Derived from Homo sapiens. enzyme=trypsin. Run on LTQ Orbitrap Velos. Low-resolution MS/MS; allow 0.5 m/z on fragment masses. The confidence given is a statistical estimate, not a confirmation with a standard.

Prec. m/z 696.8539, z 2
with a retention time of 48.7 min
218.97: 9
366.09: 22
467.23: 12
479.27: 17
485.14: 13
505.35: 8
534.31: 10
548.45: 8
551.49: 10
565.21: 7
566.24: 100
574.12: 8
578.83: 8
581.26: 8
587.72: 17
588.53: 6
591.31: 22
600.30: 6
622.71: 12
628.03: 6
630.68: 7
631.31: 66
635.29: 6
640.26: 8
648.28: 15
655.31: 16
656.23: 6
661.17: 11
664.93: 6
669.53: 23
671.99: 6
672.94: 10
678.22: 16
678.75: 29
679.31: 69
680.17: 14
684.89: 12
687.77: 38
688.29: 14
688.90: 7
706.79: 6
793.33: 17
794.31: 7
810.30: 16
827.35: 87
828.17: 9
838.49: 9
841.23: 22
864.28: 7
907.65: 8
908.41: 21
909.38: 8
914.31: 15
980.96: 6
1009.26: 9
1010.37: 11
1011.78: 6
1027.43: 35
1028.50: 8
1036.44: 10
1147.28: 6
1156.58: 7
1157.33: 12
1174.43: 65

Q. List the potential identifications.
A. ENIQDNISLFSL
Probability correct: 0.99

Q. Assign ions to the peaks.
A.
566.24  y5
827.35  b7
679.31  y6
1174.43  b10
687.77  precursor-H2O^2+
1027.43  b9
366.09  y3
908.41  y8
793.33  y7
479.27  y4
810.30  b7-NH3
914.31  b8
680.17  y6 13C
485.14  b4
467.23  b4-H2O
1010.37  b9-NH3
1036.44  y9
828.17  b7 13C
218.97  y2
909.38  y8 13C
1028.50  b9 13C
794.31  y7 13C
1156.58  b10-H2O
600.30  b5

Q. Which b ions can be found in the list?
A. b4, b5, b7, b8, b9 and b10.

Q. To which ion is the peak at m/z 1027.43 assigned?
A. The ion at m/z 1027.43 is b9, corresponding to the first 9 residues (ENIQDNISL), charge 1+.